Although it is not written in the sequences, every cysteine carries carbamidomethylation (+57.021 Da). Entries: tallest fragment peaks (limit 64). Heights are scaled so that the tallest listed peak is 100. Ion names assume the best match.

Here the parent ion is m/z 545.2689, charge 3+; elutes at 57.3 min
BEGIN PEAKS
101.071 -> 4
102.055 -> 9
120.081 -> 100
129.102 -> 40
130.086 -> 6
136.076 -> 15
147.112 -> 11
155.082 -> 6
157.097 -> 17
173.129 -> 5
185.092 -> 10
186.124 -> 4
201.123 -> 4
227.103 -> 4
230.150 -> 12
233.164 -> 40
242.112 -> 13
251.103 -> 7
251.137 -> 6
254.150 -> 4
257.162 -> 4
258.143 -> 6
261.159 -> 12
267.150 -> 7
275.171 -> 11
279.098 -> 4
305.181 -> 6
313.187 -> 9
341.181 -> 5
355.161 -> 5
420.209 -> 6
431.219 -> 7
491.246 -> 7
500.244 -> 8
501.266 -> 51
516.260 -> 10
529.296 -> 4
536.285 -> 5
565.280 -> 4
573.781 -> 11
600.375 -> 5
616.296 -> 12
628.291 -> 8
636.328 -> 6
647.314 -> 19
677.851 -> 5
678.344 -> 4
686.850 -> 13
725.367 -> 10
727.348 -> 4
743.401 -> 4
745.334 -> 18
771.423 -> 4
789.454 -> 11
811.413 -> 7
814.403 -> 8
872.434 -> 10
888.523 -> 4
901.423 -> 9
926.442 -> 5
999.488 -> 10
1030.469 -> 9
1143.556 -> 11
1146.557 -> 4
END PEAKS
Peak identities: 147.11 [y1 +K] | 305.18 [y3 +GT] | 420.21 [y4 +N(+0.98)] | 491.25 [y5 +A] | 814.40 [y8 +SVH] | 999.49 [y10 +GQ] | 500.24 [y10 2+] | 1146.56 [y11 +F] | 573.78 [y11 2+] | 647.31 [y12 2+ +F] | 725.37 [y14 2+ +GV] | 516.26 [y15 3+ +P] | 185.09 [b2 +SP] | 242.11 [b3 +G] | 341.18 [b4 +V] | 1143.56 [b11] | 129.10 [y1-H2O] | 130.09 [y1-NH3] | 230.15 [y2-H2O] | 157.10 [a2] | 313.19 [a4] | 254.15 [PGV internal] | 101.07 [imm Q] | 120.08 [imm F]
Best candidate: SPGVFFGQSVHAN(+0.98)GTK
Match probability: 99%
Alternative assignments: nothing close
Explained intensity: 49% | Backbone bonds with an ion: 11 of 15 | Order not fixed by the main ion series: G7-Q8, S9-H11, G14-T15

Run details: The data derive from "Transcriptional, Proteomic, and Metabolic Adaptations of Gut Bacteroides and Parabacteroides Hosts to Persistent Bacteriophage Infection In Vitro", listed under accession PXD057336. Cleaved with trypsin. Instrument: Orbitrap Exploris 480; fragmentation: HCD.